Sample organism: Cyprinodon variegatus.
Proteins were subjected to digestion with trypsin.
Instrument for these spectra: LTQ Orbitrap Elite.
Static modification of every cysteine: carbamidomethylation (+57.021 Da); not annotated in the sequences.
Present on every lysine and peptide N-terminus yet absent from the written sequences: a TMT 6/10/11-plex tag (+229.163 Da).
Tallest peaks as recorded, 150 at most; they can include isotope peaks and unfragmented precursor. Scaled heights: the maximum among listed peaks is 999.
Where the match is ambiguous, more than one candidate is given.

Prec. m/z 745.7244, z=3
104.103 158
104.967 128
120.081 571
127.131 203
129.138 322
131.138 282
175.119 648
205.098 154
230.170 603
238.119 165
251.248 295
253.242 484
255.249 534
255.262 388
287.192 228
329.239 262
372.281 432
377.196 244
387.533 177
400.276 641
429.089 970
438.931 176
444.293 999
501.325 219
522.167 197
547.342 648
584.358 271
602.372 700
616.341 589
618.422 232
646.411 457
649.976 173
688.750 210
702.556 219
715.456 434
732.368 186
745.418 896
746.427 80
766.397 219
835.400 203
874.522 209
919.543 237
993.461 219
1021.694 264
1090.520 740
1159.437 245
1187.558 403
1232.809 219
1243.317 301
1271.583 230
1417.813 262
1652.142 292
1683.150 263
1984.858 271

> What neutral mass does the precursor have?
With 1.00728 as the proton mass, (m/z − 1.00728) × 3 = 2234.151 Da.

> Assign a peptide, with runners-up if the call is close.
VATTLFGEPPSATIEDAMR [confident, 99%]

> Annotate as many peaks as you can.
175.119: y1; 377.196: y3; 835.400: y7; 993.461: y9; 1090.520: y10; 329.239: b1; 400.276: b2; 501.325: b3; 602.372: b4; 715.456: b5; 919.543: b7; 584.358: b4-18; 372.281: a2; 120.081: Imm-F; 230.170: whole tag; 127.131: reporter; 129.138: reporter; 131.138: reporter

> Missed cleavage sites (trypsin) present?
No, none.

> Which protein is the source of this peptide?
Regulator of microtubule dynamics protein 2 (A0A3Q2CHB8), residues 356 to 374; number of other genes with the same peptide: 1.